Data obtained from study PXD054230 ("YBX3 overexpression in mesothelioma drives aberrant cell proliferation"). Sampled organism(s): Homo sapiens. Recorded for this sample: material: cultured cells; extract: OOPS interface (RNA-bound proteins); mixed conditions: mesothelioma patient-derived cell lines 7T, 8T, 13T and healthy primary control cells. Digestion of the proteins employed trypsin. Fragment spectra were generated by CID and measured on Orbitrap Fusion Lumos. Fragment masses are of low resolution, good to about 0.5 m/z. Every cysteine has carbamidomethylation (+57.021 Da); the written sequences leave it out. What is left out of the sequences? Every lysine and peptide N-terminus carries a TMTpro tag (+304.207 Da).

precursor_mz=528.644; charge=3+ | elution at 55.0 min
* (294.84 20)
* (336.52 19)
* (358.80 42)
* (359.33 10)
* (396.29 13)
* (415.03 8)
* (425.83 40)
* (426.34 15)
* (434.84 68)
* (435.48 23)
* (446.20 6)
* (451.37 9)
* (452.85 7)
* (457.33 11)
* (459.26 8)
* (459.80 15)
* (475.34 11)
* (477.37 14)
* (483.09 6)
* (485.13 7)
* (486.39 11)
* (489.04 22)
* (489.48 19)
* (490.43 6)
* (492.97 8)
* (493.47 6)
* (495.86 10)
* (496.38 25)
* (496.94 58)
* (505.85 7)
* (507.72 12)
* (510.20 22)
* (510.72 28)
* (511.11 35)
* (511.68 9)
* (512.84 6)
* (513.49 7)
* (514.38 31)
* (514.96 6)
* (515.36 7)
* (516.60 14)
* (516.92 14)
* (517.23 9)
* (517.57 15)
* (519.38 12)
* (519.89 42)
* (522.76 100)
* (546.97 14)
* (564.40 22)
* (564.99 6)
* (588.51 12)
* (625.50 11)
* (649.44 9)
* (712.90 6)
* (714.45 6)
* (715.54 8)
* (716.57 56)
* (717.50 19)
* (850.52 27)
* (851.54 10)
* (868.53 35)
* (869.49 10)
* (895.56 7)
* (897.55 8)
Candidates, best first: {"IAVQPGTVGPQGR": 0.98}
Modified residues: only the fixed ones | Intensity explained: 42% | Backbone bonds with an ion: 7 of 12 | Protein match: Collagen alpha-2(IV) chain (COL4A2, P08572) | Protein's organism: Homo sapiens | Precursor neutral mass: 1582.910 Da | Order not fixed by the main ion series: I1-A2, P5-G6, P10-R13
Peaks accounted for:
* (294.84 20) none
* (336.52 19) none
* (358.80 42) b4²⁺
* (359.33 10) none
* (396.29 13) none
* (415.03 8) none
* (425.83 40) none
* (426.34 15) none
* (434.84 68) y9²⁺
* (435.48 23) none
* (446.20 6) none
* (451.37 9) none
* (452.85 7) none
* (457.33 11) y4
* (459.26 8) none
* (459.80 15) none
* (475.34 11) none
* (477.37 14) b7-H2O²⁺
* (483.09 6) none
* (485.13 7) none
* (486.39 11) b7²⁺
* (489.04 22) none
* (489.48 19) b2
* (490.43 6) b2 13C
* (492.97 8) none
* (493.47 6) none
* (495.86 10) none
* (496.38 25) y5-H2O
* (496.94 58) none
* (505.85 7) none
* (507.72 12) none
* (510.20 22) none
* (510.72 28) none
* (511.11 35) none
* (511.68 9) none
* (512.84 6) none
* (513.49 7) none
* (514.38 31) y5
* (514.96 6) none
* (515.36 7) none
* (516.60 14) none
* (516.92 14) none
* (517.23 9) none
* (517.57 15) none
* (519.38 12) none
* (519.89 42) none
* (522.76 100) precursor-H2O³⁺
* (546.97 14) none
* (564.40 22) b9²⁺
* (564.99 6) none
* (588.51 12) b3
* (625.50 11) none
* (649.44 9) none
* (712.90 6) none
* (714.45 6) y7
* (715.54 8) none
* (716.57 56) b4
* (717.50 19) b4 13C
* (850.52 27) none
* (851.54 10) none
* (868.53 35) y9
* (869.49 10) y9 13C
* (895.56 7) none
* (897.55 8) none